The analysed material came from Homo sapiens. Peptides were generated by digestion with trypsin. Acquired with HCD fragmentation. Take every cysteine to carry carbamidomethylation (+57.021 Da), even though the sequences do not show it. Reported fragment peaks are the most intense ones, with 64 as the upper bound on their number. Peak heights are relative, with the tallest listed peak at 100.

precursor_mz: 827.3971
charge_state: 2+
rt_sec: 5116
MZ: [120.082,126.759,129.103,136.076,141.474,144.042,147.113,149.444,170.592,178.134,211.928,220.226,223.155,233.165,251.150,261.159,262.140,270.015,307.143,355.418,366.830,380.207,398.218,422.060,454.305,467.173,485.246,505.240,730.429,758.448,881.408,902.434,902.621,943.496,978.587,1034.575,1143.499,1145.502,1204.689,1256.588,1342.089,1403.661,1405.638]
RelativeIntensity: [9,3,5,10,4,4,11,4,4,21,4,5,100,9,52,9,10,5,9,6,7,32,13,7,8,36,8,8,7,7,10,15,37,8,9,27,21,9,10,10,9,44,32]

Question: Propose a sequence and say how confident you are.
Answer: {"HIFLFDGLMICCK": "almost certain"}

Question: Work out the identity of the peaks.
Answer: {"imm. F": 120.082, "y1-H2O+": 129.103, "y1+": 147.113, "a2+": 223.155, "internal-IF-CO": 233.165, "b2+": 251.150, "internal-IF": 261.159, "y2+": 307.143, "b3-H2O+": 380.207, "b3+": 398.218, "y3+": 467.173, "y7+": 881.408, "b8+": 943.496, "y9+": 1143.499, "y10+": 1256.588, "y11+": 1403.661}